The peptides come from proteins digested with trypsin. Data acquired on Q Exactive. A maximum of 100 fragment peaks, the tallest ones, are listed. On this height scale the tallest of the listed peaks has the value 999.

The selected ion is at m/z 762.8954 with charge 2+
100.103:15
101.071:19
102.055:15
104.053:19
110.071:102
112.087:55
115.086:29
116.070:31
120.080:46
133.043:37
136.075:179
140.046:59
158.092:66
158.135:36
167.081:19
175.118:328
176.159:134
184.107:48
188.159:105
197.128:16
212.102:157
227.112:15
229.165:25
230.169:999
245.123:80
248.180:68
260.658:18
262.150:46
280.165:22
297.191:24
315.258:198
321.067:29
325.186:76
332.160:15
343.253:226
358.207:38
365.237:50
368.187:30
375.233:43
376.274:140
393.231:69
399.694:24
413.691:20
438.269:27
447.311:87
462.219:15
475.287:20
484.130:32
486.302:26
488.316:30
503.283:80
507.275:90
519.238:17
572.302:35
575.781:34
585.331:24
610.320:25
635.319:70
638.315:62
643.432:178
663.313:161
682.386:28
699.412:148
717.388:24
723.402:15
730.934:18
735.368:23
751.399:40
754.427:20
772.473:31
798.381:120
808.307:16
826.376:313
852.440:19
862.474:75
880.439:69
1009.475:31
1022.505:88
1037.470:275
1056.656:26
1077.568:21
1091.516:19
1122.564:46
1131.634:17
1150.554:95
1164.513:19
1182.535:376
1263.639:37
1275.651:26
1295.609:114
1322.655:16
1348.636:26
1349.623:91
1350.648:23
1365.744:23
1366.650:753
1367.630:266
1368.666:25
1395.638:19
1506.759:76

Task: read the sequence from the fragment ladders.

Precursor m/z = 762.8954, charge = 2+, neutral mass = 1523.776 Da.

Starting from water plus a proton (19.018), the y series reads from the C-terminus:
y1 175.118: +156.100 = R
y2 262.150: +87.032 = S
y3 375.233: +113.083 = L/I
y4 488.316: +113.083 = L/I
y6 699.412: +211.096 = a gap that may be N + P (this step gives no order)
y7 862.474: +163.062 = Y
y8 1022.505: +160.031 = C(+57.02)
y9 1182.535: +160.030 = C(+57.02)
Going from the last y ion to the whole peptide (MH+): 342.25 = L/I with the terminal +229.16

Stepping through the b ions from the N-terminus, beginning from a proton (1.007):
b1 343.253: +342.246 = L/I with the terminal +229.16
b2 503.283: +160.030 = C(+57.02)
b3 663.313: +160.030 = C(+57.02)
b4 826.376: +163.063 = Y
b6 1037.470: +211.094 = a gap that may be N + P (this step gives no order)
b7 1150.554: +113.084 = L/I
b8 1263.639: +113.085 = L/I
Last b ion to MH+ minus water: 243.13 = a gap that may be R + S (this step gives no order)

From these steps alone: [+229.1629]-LC[+57.0215]C[+57.0215]Y<211.094>LLSR. Read L as L or I.

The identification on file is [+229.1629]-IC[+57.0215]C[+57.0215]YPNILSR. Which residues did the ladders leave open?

PN weighs 211.096, for the gap of 211.094.
Total: 1523.779 Da calculated, 1523.776 Da from the precursor.

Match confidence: 99%
Fragment assignments: 112.087: immonium R-NH3, 133.043: immonium C(cam), 136.075: immonium Y, 158.092: y1-NH3+, 175.118: y1+, 230.169: intact tag, 245.123: y2-NH3+, 262.150: y2+, 315.258: a1+, 325.186: int(PNI), 343.253: b1+, 358.207: y3-NH3+, 375.233: y3+, 438.269: int(PNIL), 475.287: a2+, 484.130: int(C[+57.0215]C[+57.0215]Y), 488.316: y4+, 503.283: b2+, 585.331: y5-NH3+, 635.319: a3+, 663.313: b3+, 682.386: y6-NH3+, 699.412: y6+, 798.381: a4+, 826.376: b4+, 862.474: y7+, 1009.475: a6+, 1022.505: y8+, 1037.470: b6+, 1122.564: a7+, 1150.554: b7+, 1164.513: y9-H2O+, 1182.535: y9+, 1263.639: b8+